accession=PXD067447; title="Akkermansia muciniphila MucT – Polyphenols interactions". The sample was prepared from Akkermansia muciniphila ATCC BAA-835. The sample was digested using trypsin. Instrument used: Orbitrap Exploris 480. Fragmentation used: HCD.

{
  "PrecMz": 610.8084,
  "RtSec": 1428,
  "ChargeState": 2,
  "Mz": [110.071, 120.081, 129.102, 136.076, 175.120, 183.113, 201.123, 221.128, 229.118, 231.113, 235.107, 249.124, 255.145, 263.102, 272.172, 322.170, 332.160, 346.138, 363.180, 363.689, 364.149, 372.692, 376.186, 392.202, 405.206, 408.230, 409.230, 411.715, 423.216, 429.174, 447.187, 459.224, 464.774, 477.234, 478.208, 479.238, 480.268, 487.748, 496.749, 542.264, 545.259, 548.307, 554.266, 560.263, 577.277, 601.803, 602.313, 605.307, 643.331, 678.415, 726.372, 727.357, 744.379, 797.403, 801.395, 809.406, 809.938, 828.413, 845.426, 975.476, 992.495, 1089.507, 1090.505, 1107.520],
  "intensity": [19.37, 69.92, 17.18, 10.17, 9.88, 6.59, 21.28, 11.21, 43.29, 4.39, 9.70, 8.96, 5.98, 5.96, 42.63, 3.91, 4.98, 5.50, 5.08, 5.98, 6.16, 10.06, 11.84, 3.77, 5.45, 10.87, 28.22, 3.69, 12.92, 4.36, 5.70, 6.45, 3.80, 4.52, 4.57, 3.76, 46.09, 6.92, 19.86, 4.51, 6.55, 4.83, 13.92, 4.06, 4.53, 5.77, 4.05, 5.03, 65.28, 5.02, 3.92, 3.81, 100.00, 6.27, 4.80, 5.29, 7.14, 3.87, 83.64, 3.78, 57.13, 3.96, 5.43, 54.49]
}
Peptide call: IDFTTYAHPR - 0.99
Mods: none
Chemical formula: C56H81N15O16
Calculated mass: 1219.5986 Da
Matched intensity: 86%
Backbone bonds with an ion: 9 of 9
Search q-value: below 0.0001
From protein: 2-alkenal reductase (Amuc_0669, B2UPX1)
Location: 178-187
Species: Akkermansia muciniphila
Assigned peaks:
* 175.120 = y1
* 272.172 = y2
* 409.230 = y3
* 480.268 = y4
* 643.331 = y5
* 322.170 = y5++
* 744.379 = y6
* 372.692 = y6++
* 845.426 = y7
* 423.216 = y7++
* 992.495 = y8
* 496.749 = y8++
* 1107.520 = y9
* 554.266 = y9++
* 229.118 = b2
* 376.186 = b3
* 477.234 = b4
* 255.145 = y2-NH3
* 392.202 = y3-NH3
* 726.372 = y6-H2O
* 727.357 = y6-NH3
* 363.689 = y6-H2O++
* 975.476 = y8-NH3
* 487.748 = y8-H2O++
* 1089.507 = y9-H2O
* 1090.505 = y9-NH3
* 545.259 = y9-H2O++
* 459.224 = b4-H2O
* 201.123 = a2
* 601.803 = precursor-H2O++
* 221.128 = int. FT-CO
* 231.113 = int. FT-H2O
* 235.107 = int. YA
* 249.124 = int. FT
* 263.102 = int. DF
* 346.138 = int. DFT-H2O
* 364.149 = int. DFT
* 110.071 = immonium H
* 120.081 = immonium F
* 136.076 = immonium Y